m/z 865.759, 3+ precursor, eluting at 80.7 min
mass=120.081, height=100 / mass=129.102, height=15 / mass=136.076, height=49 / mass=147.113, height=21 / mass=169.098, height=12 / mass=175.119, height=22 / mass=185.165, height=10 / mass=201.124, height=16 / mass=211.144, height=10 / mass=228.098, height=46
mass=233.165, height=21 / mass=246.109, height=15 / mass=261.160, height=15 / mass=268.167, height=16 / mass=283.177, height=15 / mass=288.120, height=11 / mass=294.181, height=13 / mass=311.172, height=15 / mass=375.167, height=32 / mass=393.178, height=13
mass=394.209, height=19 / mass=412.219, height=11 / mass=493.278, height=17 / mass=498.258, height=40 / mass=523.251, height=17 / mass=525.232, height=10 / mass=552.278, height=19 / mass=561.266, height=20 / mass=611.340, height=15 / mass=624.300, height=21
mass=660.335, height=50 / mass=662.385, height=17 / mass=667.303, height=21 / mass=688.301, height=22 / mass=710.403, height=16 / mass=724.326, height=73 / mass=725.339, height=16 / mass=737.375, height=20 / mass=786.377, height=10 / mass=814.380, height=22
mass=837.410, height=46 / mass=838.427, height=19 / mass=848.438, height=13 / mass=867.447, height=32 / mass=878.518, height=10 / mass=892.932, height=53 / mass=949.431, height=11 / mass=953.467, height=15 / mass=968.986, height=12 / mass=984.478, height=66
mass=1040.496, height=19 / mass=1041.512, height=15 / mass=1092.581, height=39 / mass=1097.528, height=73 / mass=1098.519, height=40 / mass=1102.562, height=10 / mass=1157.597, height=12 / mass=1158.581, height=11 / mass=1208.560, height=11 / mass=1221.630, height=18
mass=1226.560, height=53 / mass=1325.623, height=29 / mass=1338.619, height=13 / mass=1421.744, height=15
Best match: [Carbamidomethyl]-STFPAVPITADIVEGSSELTDNFK (confidence 0.40) / other (confidence 0.60)
Assignments: 147.113 = y1, 294.181 = y2, 523.251 = y4, 624.300 = y5, 737.375 = y6, 953.467 = y8, 1040.496 = y9, 1097.528 = y10, 1226.560 = y11, 1325.623 = y12, 246.109 = b2, 393.178 = b3, 561.266 = b5, 660.335 = b6, 1157.597 = b11, 129.102 = y1-H2O, 1208.560 = y11-H2O, 228.098 = b2-H2O, 375.167 = b3-H2O, 268.167 = int. PAV, 288.120 = int. TAD, 498.258 = int. PITAD, 611.340 = int. PITADI, 120.081 = F immonium

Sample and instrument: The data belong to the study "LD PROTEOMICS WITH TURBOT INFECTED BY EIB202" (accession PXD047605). Organism of origin: Scophthalmus maximus. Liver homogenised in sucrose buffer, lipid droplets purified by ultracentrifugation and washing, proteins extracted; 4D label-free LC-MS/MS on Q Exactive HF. Sample details: material: liver lipid droplets; time: 48 hours post-injection; treatment: PBS injection (control). The digesting enzyme was trypsin. Spectra were recorded on Q Exactive HF using HCD fragmentation.